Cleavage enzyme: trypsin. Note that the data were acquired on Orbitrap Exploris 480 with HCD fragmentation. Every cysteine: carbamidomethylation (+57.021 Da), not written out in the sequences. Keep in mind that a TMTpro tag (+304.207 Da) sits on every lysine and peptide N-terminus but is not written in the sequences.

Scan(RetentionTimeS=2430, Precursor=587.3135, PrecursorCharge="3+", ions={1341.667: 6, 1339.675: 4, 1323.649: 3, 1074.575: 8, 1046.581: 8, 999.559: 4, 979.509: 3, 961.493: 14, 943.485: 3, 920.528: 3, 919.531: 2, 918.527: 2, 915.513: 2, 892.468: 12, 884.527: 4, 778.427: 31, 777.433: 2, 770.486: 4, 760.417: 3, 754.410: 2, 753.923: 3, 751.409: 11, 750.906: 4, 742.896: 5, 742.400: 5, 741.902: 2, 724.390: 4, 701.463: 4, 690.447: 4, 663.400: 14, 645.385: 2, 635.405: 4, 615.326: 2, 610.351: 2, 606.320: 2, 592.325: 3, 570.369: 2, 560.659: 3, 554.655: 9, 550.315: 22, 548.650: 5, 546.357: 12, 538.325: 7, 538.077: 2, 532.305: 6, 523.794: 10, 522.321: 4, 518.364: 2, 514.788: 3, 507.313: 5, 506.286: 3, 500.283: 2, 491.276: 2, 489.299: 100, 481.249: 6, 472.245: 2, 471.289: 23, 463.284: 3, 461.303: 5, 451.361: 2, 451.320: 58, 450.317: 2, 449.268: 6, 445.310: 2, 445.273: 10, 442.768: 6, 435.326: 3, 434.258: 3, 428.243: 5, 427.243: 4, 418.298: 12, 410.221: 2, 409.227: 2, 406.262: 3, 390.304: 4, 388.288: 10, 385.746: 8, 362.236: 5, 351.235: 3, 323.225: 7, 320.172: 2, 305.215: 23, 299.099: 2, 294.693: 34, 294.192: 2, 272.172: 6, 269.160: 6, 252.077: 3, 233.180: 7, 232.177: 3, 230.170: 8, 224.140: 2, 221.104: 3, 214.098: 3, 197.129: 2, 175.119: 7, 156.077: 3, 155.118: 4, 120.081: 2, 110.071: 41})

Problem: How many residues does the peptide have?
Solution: Peptide length = 10 residues.

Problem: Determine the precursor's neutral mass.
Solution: Using (m/z − 1.00728) × 3, the mass is 1758.919 Da.

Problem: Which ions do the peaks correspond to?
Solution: y1 451.32; y2(2+) 294.69; y3 701.46; y3(2+) 351.24; b1 362.24; b2 449.27; b3 550.32; b4 663.40; b5 778.43; b6 892.47; y2-H2O 570.37; y4-H3PO4 770.49; y4-H3PO4(2+) 385.75; y5-H3PO4 884.53; y5-H3PO4(2+) 442.77; y6-H3PO4 999.56; y6-H3PO4(2+) 500.28; b3-H2O 532.31; b4-H2O 645.39; b5-H2O 760.42; b7-H3PO4 961.49; b8-H3PO4 1074.58; b9-H3PO4(2+) 606.32; a3 522.32; a4 635.41; prec-H3PO4(3+) 554.66; imm H 110.07; whole tag 305.22

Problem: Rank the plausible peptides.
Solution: GSTLDNS[+79.9663]LHK 99%

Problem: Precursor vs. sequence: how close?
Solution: Error in ppm: +1.4 (calculated m/z 587.3127).